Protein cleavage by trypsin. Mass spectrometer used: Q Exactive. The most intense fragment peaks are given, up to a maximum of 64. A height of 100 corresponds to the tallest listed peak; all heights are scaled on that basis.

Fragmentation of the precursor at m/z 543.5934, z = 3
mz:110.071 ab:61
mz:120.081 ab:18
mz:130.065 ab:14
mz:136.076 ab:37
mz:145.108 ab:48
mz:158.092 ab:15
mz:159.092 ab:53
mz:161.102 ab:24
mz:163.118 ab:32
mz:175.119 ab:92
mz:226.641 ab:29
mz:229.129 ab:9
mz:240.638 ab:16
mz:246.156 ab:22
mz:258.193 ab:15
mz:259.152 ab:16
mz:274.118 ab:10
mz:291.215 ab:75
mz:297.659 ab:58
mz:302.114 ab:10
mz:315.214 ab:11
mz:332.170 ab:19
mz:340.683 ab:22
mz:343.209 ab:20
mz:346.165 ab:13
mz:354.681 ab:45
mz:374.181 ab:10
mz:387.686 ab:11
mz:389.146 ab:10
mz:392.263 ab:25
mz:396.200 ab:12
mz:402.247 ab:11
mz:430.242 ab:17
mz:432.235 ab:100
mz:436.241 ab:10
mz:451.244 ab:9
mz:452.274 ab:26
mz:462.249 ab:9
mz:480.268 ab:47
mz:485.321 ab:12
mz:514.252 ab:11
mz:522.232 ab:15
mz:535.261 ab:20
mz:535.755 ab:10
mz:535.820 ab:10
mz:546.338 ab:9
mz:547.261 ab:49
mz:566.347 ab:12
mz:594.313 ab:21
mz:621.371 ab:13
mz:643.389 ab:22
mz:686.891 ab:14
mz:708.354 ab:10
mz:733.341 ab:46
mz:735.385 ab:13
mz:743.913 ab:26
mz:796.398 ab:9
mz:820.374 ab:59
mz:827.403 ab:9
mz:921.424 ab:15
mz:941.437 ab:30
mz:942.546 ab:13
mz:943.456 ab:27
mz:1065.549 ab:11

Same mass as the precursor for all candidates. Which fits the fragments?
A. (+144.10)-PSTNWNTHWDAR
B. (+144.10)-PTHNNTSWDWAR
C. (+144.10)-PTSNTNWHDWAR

The answer is B. Matched b and y ions by option: 4 for A, 14 for B and 6 for C.

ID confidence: 0.99
Matched peaks: [(110.071, "immonium H"), (145.108, "cleaved tag"), (158.092, "y1-NH3"), (159.092, "immonium W"), (175.119, "y1"), (229.129, "y2-NH3"), (240.638, "b3++"), (246.156, "y2"), (274.118, "internal-SW"), (297.659, "b4++"), (302.114, "internal-WD"), (315.214, "a2"), (343.209, "b2"), (346.165, "b5-NH3++"), (354.681, "b5++"), (389.146, "internal-SWD"), (396.200, "b6-H2O++"), (432.235, "y3"), (452.274, "a3"), (480.268, "b3"), (547.261, "y4"), (594.313, "b4"), (708.354, "b5"), (733.341, "y5"), (820.374, "y6"), (921.424, "y7")]